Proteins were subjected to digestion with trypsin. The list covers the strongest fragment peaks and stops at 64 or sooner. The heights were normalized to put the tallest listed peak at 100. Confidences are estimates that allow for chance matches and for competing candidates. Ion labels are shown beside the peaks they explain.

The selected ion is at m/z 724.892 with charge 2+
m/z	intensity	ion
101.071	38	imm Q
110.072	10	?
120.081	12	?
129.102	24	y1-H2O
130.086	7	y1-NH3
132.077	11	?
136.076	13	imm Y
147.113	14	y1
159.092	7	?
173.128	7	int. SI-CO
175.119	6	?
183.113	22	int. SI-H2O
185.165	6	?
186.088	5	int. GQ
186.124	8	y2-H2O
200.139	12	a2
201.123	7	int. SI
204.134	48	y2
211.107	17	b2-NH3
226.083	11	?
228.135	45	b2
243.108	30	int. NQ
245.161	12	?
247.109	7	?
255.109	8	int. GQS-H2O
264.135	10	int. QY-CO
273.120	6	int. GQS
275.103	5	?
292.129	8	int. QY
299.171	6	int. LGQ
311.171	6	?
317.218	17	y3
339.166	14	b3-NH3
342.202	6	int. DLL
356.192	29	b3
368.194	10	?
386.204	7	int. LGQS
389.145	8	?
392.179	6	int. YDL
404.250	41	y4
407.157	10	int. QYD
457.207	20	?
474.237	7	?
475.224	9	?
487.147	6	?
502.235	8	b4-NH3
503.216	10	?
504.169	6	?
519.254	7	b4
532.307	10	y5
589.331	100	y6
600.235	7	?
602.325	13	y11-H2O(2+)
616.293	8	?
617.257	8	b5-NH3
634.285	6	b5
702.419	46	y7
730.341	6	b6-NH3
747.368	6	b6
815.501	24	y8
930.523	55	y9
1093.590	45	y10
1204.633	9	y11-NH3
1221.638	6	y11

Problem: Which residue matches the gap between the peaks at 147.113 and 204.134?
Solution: The observed gap, 57.021, agrees with the residue mass of glycine (G), 57.021.

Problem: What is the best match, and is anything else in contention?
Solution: LNQYDLLGQSIGK
Posterior probability: 99%

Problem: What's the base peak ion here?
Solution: The peak at m/z 589.331 is the ion y6, which here means the last 6 residues (GQSIGK), charge 1+.

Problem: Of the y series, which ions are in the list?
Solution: y1, y2, y3, y4, y5, y6, y7, y8, y9, y10 and y11.

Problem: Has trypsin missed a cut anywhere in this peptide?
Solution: None were missed.